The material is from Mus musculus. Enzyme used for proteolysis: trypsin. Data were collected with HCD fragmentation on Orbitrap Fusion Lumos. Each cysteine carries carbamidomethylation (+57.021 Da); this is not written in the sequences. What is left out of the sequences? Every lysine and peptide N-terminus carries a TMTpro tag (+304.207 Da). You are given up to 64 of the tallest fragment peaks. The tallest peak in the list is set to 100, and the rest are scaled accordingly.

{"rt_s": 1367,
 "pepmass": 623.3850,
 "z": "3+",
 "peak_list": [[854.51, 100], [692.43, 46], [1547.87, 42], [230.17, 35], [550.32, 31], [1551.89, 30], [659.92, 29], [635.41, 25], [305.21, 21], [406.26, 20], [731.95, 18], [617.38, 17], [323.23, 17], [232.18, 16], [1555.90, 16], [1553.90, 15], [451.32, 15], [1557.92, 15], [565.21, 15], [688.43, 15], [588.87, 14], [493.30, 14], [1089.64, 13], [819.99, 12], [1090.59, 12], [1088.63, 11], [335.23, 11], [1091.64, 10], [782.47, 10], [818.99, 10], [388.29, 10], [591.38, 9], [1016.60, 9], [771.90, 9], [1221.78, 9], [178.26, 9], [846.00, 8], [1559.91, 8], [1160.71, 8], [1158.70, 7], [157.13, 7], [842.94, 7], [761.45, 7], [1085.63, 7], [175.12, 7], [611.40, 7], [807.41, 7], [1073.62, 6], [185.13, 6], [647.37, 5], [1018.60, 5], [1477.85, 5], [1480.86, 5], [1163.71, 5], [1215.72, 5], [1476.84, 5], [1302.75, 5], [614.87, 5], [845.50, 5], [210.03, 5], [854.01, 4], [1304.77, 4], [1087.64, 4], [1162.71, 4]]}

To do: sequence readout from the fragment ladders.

The neutral mass is 1867.133 Da for the 3+ precursor at m/z 623.3850.

Starting from water plus a proton (19.018), the y series reads from the C-terminus:
y1 451.32: +432.30 = K(+304.21)
y3 635.41: +184.09 = possibly P + S (order not shown)
y4 692.43: +57.02 = G
y6 1221.78: +529.35 = possibly K(+304.21) + P (order not shown)
Spacing between the final y ion and MH+: 646.36 = residues left unassigned

The b series is read from the N-terminus and starts from a proton (1.007):
b1 406.26: +405.25 = T with the terminal +304.21
b2 493.30: +87.04 = S
b3 550.32: +57.02 = G
b4 647.37: +97.05 = P

What the steps support is TSGP{529.35}G{184.09}K; they leave the rest open.

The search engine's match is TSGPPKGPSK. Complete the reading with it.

529.35: PK[TMTpro], 529.355 by calculation
184.09: PS, 184.085 by calculation
Calculated mass 1867.135 Da; observed 1867.133 Da.

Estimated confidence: very strong, 99%
Explained peaks:
305.21,intact tag
406.26,b1
451.32,y1
493.30,b2
550.32,b3
588.87,b6²⁺
611.40,y6²⁺
617.38,b7²⁺
635.41,y3
647.37,b4
659.92,y7²⁺
688.43,y8²⁺
692.43,y4
731.95,y9²⁺
1158.70,b6-H2O
1221.78,y6